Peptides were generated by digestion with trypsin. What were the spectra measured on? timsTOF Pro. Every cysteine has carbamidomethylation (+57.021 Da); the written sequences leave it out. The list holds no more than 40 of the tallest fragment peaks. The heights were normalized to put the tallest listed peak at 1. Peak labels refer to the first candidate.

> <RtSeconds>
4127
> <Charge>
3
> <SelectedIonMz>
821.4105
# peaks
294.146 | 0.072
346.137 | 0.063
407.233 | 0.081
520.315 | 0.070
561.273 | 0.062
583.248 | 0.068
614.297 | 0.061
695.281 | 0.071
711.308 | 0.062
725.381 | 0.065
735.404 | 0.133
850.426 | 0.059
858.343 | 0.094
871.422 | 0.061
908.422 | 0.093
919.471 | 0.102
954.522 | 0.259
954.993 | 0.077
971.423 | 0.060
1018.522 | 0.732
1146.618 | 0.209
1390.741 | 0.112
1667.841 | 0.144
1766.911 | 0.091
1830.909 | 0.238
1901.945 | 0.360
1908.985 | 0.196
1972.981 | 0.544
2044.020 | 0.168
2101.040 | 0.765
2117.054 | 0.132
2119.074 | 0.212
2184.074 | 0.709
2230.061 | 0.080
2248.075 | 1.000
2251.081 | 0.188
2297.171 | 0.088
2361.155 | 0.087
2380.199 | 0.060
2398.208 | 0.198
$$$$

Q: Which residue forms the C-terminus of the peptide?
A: Lysine [K].

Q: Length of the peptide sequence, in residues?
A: Residue count: 23.

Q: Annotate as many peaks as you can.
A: 2248.075 y21, 2101.040 y20, 1018.522 y10, 2184.074 y21-CH4SO, 1972.981 y18, 1901.945 y17, 954.522 y10-CH4SO, 1830.909 y16, 1146.618 y11, 1908.985 y18-CH4SO, 2044.020 y19, 1667.841 y15, 735.404 y7, 1390.741 y13, 1766.911 y16-CH4SO, 2297.171 y22-CH4SO, 2361.155 y22, 407.233 y3, 2230.061 y21-H2O, 294.146 y2, 520.315 y4, 561.273 b6, 614.297 b7-H2O, 850.426 y8

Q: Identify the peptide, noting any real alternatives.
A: TLM(ox)GAAAYNYIMKPADSGALIM(ox)K (0.99)

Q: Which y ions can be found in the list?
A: y2, y3, y4, y7, y8, y10, y11, y13, y15, y16, y17, y18, y19, y20, y21 and y22.

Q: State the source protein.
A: Vitellogenin (LOC115192166, A0A674F724, Salmo trutta), residues 209 to 231 (shared; other genes: 1).

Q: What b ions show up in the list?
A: b6.